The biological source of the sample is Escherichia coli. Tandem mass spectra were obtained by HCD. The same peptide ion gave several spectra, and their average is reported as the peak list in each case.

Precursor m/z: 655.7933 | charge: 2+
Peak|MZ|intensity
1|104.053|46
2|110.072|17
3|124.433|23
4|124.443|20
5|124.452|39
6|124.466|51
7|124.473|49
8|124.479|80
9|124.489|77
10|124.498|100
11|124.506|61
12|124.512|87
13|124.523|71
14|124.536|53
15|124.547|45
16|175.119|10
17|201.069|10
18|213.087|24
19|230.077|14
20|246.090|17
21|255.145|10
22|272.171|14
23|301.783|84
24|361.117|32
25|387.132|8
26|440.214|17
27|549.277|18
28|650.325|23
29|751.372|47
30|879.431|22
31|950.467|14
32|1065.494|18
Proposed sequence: MNDAQTTGGYPR
Confidence: 99%
Not ruled out: none found
PTMs: none
Elemental formula: C53H83N17O20S
Theoretical neutral mass: 1309.5721 Da
Explained intensity: 22%
Protein: 5-oxoprolinase subunit C (pxpC, P75745)
Protein positions: 246-257
Order taken from the database: M1-N2, G8-Y10
Annotation:
104.053 imm. M
175.119 y_1
246.090 b_2
255.145 y_2-NH3
272.171 y_2
361.117 b_3
549.277 y_5
650.325 y_6
751.372 y_7
879.431 y_8
950.467 y_9
1065.494 y_10